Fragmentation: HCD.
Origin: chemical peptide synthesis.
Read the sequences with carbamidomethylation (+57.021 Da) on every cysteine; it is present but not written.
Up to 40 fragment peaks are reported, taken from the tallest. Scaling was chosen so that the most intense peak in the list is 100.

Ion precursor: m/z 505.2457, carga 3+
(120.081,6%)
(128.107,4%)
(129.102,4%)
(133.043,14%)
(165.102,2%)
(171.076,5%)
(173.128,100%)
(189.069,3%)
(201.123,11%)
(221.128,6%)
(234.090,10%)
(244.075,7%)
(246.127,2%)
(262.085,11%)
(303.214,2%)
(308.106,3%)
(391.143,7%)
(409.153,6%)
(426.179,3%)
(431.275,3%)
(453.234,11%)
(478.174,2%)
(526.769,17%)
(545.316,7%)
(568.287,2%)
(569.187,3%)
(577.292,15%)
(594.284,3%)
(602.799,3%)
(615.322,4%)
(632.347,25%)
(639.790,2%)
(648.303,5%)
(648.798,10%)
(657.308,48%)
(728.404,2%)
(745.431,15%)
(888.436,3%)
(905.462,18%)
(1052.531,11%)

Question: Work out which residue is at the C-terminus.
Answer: K (lysine).

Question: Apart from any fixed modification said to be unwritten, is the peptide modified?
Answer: None.

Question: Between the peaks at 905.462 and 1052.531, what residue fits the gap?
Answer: Difference 147.069, in line with phenylalanine (F) (residue mass 147.068).

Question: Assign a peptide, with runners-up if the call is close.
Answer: SICTFCLSNQRK (firm, 99%)

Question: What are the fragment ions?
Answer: immonium F at 120.081; y1-18 at 129.102; immonium C(cam) at 133.043; a2 at 173.128; b2 at 201.123; int. CT-28 at 234.090; int. CT-18 at 244.075; int. CT at 262.085; y2 at 303.214; int. FC at 308.106; int. CTF-18 at 391.143; int. CTF at 409.153; y3 at 431.275; y7^2 at 453.234; y8^2 at 526.769; y4 at 545.316; y9-18^2 at 568.287; int. CTFC at 569.187; y9^2 at 577.292; y5-17 at 615.322; y5 at 632.347; y10-18^2 at 648.303; y10-17^2 at 648.798; y10^2 at 657.308; y6-17 at 728.404; y6 at 745.431; y7-17 at 888.436; y7 at 905.462; y8 at 1052.531

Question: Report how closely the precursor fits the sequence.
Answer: With a calculated m/z of 505.2465, the error comes to -1.6 ppm.

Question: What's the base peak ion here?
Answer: The ion a2 accounts for m/z 173.128: the first 2 residues (SI), charge 1+, minus CO.